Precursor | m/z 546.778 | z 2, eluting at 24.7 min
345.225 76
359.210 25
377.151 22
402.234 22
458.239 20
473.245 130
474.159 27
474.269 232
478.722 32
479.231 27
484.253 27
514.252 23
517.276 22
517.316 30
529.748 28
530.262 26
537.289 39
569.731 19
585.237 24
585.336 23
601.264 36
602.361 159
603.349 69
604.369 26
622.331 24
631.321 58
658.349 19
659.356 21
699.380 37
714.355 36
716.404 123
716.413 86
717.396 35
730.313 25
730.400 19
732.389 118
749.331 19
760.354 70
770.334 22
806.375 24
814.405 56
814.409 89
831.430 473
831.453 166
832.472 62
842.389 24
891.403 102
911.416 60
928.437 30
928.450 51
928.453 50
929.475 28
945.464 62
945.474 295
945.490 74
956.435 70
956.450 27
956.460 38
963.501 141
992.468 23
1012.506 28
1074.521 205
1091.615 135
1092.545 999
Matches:
  FNDNKEIGR - 0.99
Elemental formula: C46H73N15O16
Calculated monoisotopic mass: 1091.5360 Da
Matched intensity: 53%
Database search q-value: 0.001
Protein: Chaperone protein DnaK (dnaK, A0A3M7LBM4)
Location: 442-450
Stretches of unproven order: I7-R9
Assigned peaks:
ion	m/z
parent	1092.545
y7	831.430
y8	945.474
y4	474.269
y5	602.361
y8++	473.245
y6	716.404
y3	345.225
y7-NH3	814.405
y8-NH3	928.450
y6-NH3	699.380
b4-NH3	474.159
b6-H2O	730.313
y5-NH3	585.336
b3	377.151

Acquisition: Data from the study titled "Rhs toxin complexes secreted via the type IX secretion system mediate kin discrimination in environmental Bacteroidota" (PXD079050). Sample species: Chryseobacterium nematophagum. Recorded for this sample: material: culture supernatant (secreted proteins); time: overnight culture; extract: TCA precipitation. Digest: trypsin. Data acquired on timsTOF HT.